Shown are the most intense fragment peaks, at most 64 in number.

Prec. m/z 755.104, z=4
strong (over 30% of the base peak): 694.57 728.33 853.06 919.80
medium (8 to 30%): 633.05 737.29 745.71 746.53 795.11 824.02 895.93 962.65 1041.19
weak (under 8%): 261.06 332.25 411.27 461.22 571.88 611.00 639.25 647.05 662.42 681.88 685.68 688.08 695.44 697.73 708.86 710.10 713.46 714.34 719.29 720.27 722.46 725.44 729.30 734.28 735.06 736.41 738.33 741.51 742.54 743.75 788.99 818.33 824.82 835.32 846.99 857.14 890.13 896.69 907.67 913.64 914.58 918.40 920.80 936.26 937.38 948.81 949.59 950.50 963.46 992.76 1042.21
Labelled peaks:
949.59 → y17^2+
694.57 → y19^3+
795.11 → y22^3+
824.02 → y23^3+
853.06 → y24^3+
919.80 → y26^3+
261.06 → b2
332.25 → b3
461.22 → b4
835.32 → b8
936.26 → b9
737.29 → b15^2+
937.38 → b9 13C
Match: MEAESSEATPSPSPAKPQ(deam)TEEEKTLADR (prob. 55%) or MEAESSEATPSPSPAKPQTEEEKTLADR via the M+1 peak (prob. 25%) or MEAESSEATPSPSPAKPQTEEEKTLADR(cit) (prob. 5%) or none of these (prob. 15%)

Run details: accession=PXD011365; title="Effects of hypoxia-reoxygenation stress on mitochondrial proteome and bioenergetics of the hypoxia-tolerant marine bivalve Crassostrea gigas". Organism of origin: Magallana gigas. Experimental condition: material: gill mitochondria; extract: phosphoprotein-enriched mitochondrial proteins. Peptides were generated by digestion with trypsin. Fragment masses are of low resolution, good to about 0.5 m/z.